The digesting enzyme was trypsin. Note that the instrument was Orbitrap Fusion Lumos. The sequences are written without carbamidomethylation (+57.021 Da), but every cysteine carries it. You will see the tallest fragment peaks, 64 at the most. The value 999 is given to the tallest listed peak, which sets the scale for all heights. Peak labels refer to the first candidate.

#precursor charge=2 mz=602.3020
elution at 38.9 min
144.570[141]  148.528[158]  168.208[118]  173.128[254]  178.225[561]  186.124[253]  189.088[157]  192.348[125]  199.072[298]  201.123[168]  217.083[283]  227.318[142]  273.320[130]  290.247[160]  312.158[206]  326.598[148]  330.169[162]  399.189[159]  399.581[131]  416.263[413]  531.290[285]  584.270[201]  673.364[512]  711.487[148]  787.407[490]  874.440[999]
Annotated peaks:
416.263 → y(3) +LQR
531.290 → y(4) +D
673.364 → y(6) +AA
787.407 → y(7) +N
874.440 → y(8) +S
217.083 → b(2) +ES
330.169 → b(3) +L
199.072 → b(2)-H2O
312.158 → b(3)-H2O
399.189 → b(4)-H2O
584.270 → b(6)-H2O
189.088 → a(2)
173.128 → int. SL-CO
201.123 → int. SL
First choice: ESLSNAADLQR (0.99)
Elemental formula: C48H82N16O20
Monoisotopic mass: 1202.5891 Da
Matched intensity: 67%
Cleavages seen: 6 of 10
Precursor neutral mass: 1202.589 Da